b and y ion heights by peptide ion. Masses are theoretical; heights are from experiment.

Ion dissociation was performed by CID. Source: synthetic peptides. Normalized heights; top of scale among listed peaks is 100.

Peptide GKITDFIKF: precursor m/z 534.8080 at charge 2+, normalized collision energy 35
mz 166.086 abund 12 (y1)
mz 186.124 abund 22 (b2)
mz 294.181 abund 30 (y2)
mz 299.208 abund 27 (b3)
mz 385.708 abund 2 (y6^2+)
mz 388.221 abund 3 (b7^2+)
mz 400.255 abund 13 (b4)
mz 407.265 abund 4 (y3)
mz 442.250 abund 7 (y7^2+)
mz 452.269 abund 22 (b8^2+)
mz 506.297 abund 10 (y8^2+)
mz 515.282 abund 50 (b5)
mz 554.334 abund 37 (y4)
mz 662.351 abund 13 (b6)
mz 669.361 abund 14 (y5)
mz 770.408 abund 56 (y6)
mz 775.435 abund 100 (b7)
mz 883.492 abund 63 (y7)
mz 903.530 abund 36 (b8)

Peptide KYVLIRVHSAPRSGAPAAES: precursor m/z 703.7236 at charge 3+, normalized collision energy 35
mz 235.092 abund 1 (y2)
mz 292.166 abund 1 (b2)
mz 306.130 abund 1 (y3)
mz 309.205 abund 1 (b5^2+)
mz 377.167 abund 1 (y4)
mz 387.255 abund 1 (b6^2+)
mz 391.234 abund 1 (b3)
mz 471.736 abund 1 (y10^2+)
mz 474.219 abund 3 (y5)
mz 504.318 abund 1 (b4)
mz 505.319 abund 3 (b8^2+)
mz 507.254 abund 1 (y11^2+)
mz 545.257 abund 1 (y6)
mz 548.835 abund 1 (b9^2+)
mz 550.770 abund 1 (y12^2+)
mz 584.353 abund 3 (b10^2+)
mz 602.278 abund 5 (y7)
mz 617.402 abund 1 (b5)
mz 619.300 abund 1 (y13^2+)
mz 668.834 abund 100 (y14^2+)
mz 689.310 abund 1 (y8)
mz 710.930 abund 1 (b12^2+)
mz 746.884 abund 1 (y15^2+)
mz 754.446 abund 1 (b13^2+)
mz 773.503 abund 1 (b6)
mz 782.957 abund 1 (b14^2+)
mz 803.426 abund 4 (y16^2+)
mz 818.476 abund 16 (b15^2+)
mz 845.411 abund 1 (y9)
mz 859.968 abund 7 (y17^2+)
mz 867.002 abund 2 (b16^2+)
mz 872.572 abund 1 (b7)
mz 902.521 abund 19 (b17^2+)
mz 909.503 abund 20 (y18^2+)
mz 938.039 abund 61 (b18^2+)
mz 942.464 abund 2 (y10)
mz 991.034 abund 47 (y19^2+)
mz 1002.560 abund 14 (b19^2+)
mz 1009.631 abund 1 (b8)
mz 1013.501 abund 1 (y11)
mz 1096.663 abund 1 (b9)
mz 1100.533 abund 1 (y12)
mz 1167.700 abund 1 (b10)
mz 1237.592 abund 1 (y13)
mz 1336.660 abund 1 (y14)
mz 1507.886 abund 1 (b13)

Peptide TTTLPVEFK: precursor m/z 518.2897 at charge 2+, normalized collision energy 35
mz 147.113 abund 1 (y1)
mz 203.103 abund 25 (b2)
mz 261.650 abund 1 (y4^2+)
mz 294.181 abund 7 (y2)
mz 304.150 abund 4 (b3)
mz 310.176 abund 2 (y5^2+)
mz 366.718 abund 1 (y6^2+)
mz 417.234 abund 18 (b4)
mz 417.242 abund 18 (y7^2+)
mz 423.224 abund 2 (y3)
mz 467.766 abund 3 (y8^2+)
mz 522.292 abund 1 (y4)
mz 613.356 abund 1 (b6)
mz 619.345 abund 67 (y5)
mz 732.429 abund 17 (y6)
mz 742.398 abund 3 (b7)
mz 833.477 abund 100 (y7)
mz 889.467 abund 1 (b8)
mz 934.524 abund 1 (y8)